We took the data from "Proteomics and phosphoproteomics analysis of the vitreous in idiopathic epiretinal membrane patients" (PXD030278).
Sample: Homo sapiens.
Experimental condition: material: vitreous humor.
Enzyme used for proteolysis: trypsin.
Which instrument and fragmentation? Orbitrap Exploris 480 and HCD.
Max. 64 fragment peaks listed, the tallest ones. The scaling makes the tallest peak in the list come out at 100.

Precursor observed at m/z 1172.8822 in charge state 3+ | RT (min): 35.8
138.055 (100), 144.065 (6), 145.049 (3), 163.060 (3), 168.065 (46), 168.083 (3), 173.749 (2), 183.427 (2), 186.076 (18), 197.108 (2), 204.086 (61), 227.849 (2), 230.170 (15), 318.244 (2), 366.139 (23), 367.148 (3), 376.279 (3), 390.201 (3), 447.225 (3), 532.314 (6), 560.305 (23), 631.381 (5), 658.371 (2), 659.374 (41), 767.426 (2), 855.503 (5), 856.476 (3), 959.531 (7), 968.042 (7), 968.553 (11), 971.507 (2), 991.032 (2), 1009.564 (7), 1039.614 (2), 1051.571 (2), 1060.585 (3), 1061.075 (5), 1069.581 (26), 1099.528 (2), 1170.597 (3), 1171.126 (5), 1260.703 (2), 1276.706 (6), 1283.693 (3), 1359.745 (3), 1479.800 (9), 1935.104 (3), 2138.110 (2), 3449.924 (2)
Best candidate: [TMT6plex]-C[Carbamidomethyl]GLVPVLAENYN[Glycan:HexNAc3Hex6]K[TMT6plex], probability 90%
Modifications: a TMT 6/10/11-plex tag on the N-terminus, carbamidomethylation on C1, an N-glycan of composition HexNAc3Hex6 on N12 and a TMT 6/10/11-plex tag on K13
Formula: C141[13C]8H244N22[15N]2O69S
Theoretical neutral mass: 3515.6252 Da
Precursor error: -0.1 ppm
Explained intensity: 82%
Organism: Homo sapiens
Measured neutral mass: 3515.625 Da
Fragment annotation: ox HexNAc fragment = 138.06, ox HexNAc fragment = 144.07, ox HexNAc-2H2O = 168.07, ox HexNAc-H2O = 186.08, ox HexNAc = 204.09, whole tag = 230.17, ox HexHexNAc = 366.14, y1 = 376.28, b1 = 390.20, b2 = 447.23, a3 = 532.31, b3 = 560.31, a4 = 631.38, b4 = 659.37, y4 = 767.43, b6 = 855.50, Y0++ = 968.04, b8 = 1039.61, Y1++ = 1069.58, Y2++ = 1171.13, y9 = 1276.71, Y0 = 1935.10